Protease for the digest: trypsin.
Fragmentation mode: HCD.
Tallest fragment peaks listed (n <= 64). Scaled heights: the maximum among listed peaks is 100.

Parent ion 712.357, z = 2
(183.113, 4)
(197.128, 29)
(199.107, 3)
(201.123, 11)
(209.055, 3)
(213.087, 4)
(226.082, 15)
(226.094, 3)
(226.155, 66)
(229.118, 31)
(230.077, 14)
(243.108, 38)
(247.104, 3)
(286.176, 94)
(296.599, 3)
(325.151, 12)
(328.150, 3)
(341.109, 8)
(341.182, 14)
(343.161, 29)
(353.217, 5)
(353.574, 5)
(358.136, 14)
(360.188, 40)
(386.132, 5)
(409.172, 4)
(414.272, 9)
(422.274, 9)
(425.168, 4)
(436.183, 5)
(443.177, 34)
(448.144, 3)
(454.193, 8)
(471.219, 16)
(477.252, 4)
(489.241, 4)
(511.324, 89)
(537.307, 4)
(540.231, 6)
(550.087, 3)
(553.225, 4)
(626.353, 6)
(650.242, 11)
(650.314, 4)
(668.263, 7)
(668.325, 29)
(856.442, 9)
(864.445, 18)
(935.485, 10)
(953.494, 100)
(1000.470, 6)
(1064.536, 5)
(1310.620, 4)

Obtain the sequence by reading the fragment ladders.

A neutral mass of 1422.699 Da follows from the precursor at m/z 712.357 with charge 2+.

y ladder from the C-terminus, baseline water + proton = 19.018:
y(n) 286.176: +267.158 = residues left unassigned
y(n) 414.272: +128.096 = K
y(n) 511.324: +97.052 = P
y(n) 626.353: +115.029 = D
y(n) 856.442: +230.089 = perhaps E + T, or M + V (order unknown)
y(n) 953.494: +97.052 = P
y(n) 1310.620: +357.126 = residues left unassigned
From the last y ion to the whole peptide (MH+): 113.09 = L/I

Take a proton (1.007) as the start and read the b series from the N-terminus:
b2 229.118: +228.111 = perhaps D + L/I, or E + V, or M + P (order unknown)
b3 343.161: +114.043 = N
b4 471.219: +128.058 = Q

Between the cleavages of b 229.118 and y 1310.620, by the precursor mass: 115.02 = D

Sequence with mass gaps: LDNQP{230.089}DPK{267.158}. Read L as L or I.

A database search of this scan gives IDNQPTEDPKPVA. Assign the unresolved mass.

The gap of 230.089 is TE, calculated 230.090.
The gap of 267.158 is PVA, calculated 267.158.
Peptide mass: 1422.699 Da (calculated).

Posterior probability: 99%
Peak labels: {"y3": 286.176, "y4": 414.272, "y5": 511.324, "y6": 626.353, "y8": 856.442, "y9": 953.494, "y9²⁺": 477.252, "y12": 1310.620, "b2": 229.118, "b3": 343.161, "b4": 471.219, "y9-H2O": 935.485, "b3-H2O": 325.151, "b4-NH3": 454.193, "a2": 201.123, "internal PV": 197.128, "internal PT": 199.107, "internal DP": 213.087, "internal PK": 226.155, "internal DN": 230.077, "internal NQ": 243.108, "internal PTE": 328.150, "internal DPK": 341.182, "internal DNQ": 358.136, "internal PKPV": 422.274, "internal PTED": 443.177, "internal PTEDP": 540.231, "internal PTEDPK": 668.325}